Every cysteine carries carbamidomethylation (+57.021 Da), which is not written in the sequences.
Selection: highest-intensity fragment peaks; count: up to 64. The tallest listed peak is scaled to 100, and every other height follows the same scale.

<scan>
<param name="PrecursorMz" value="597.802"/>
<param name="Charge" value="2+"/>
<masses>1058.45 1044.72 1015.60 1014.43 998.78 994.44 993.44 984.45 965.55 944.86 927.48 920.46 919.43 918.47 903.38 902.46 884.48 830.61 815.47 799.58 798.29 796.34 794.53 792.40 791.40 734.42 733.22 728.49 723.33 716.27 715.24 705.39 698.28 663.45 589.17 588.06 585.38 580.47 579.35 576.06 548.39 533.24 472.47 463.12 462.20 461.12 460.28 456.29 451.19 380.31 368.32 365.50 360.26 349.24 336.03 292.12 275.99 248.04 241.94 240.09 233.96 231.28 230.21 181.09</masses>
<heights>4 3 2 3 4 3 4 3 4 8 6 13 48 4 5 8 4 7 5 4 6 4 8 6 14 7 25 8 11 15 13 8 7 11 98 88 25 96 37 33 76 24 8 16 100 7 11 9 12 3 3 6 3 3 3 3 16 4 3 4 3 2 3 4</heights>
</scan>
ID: FQQQSNPPSR(+6.02) [firm]
Calculated monoisotopic mass: 1193.5885 Da | Cleavages seen: 7 of 9 | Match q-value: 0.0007 | Source protein: Protein TANC1 (TANC1, Q9C0D5) | Protein positions: 1733-1742 | Organism: Homo sapiens | Precursor neutral mass: 1193.589 Da | Residues the ladder does not order: F1-Q2
What each peak is:
| m/z | ion |
|---|---|
| 181.09 | y1 |
| 462.20 | y4 |
| 576.06 | y5 |
| 663.45 | y6 |
| 791.40 | y7 |
| 919.43 | y8 |
| 460.28 | y8 2+ |
| 275.99 | b2 |
| 733.22 | b6 |
| 927.48 | b8 |
| 1014.43 | b9 |
| 902.46 | y8-NH3 |
| 451.19 | y8-H2O 2+ |
| 715.24 | b6-H2O |
| 716.27 | b6-NH3 |
| 248.04 | a2 |
| 463.12 | y4 M+1 |
| 734.42 | b6 M+1 |
| 792.40 | y7 M+1 |
| 903.38 | y8-NH3 M+1 |
| 920.46 | y8 M+1 |
| 1015.60 | b9 M+1 |

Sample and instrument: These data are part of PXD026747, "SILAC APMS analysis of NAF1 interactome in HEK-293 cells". The sample derives from Homo sapiens. Experimental condition: strain: Flp-In T-REx 293; material: cells; time: 3 h induction. The protein sample was treated with trypsin for digestion. Spectra from LTQ Orbitrap Elite. Fragment m/z values are accurate only to about 0.5.